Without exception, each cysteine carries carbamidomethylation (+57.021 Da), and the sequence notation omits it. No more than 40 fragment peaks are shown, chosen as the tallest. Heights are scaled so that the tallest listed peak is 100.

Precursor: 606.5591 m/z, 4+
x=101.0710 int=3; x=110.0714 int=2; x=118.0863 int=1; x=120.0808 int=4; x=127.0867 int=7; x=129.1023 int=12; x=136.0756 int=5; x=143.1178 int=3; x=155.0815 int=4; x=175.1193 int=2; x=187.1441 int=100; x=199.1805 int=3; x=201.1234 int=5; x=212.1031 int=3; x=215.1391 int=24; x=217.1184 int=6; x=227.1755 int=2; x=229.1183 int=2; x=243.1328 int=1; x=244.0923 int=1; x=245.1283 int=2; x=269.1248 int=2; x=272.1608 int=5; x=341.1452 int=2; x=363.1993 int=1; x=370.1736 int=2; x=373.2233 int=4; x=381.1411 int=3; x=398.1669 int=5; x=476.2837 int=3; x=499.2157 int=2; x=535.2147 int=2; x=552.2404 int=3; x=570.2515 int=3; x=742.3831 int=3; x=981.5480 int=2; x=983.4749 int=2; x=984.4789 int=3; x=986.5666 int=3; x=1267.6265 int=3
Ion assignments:
187.1441 → a2
215.1391 → b2
127.0867 → GP-CO internal
398.1669 → GPNE internal
201.1234 → LS internal
272.1608 → b3
373.2233 → PFK internal
120.0808 → immonium F
155.0815 → GP internal
1267.6265 → y11
476.2837 → y4
212.1031 → PN internal
742.3831 → y6
110.0714 → immonium H
341.1452 → PNE internal
245.1283 → PF internal
269.1248 → GPN internal
175.1193 → y1
244.0923 → NE internal
243.1328 → EL internal
363.1993 → y3
Candidates: {"TLGPNETAPFKPEGELHELSTR": "90%"}
Monoisotopic mass: 2422.2129 Da
Backbone bonds with an ion: 7 of 21
Protein match: Neurobeachin-like protein 2 (NBEAL2, Q6ZNJ1)
Location: 823-844

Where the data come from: Sample origin: Homo sapiens. Experimental condition: clinical group: histologically normal; time: adult; material: B cells; extract: basic reversed-phase peptide fractionation; method: basic reversed-phase fractionation, LTQ Orbitrap Velos; fraction: 30. The data were collected using HCD fragmentation.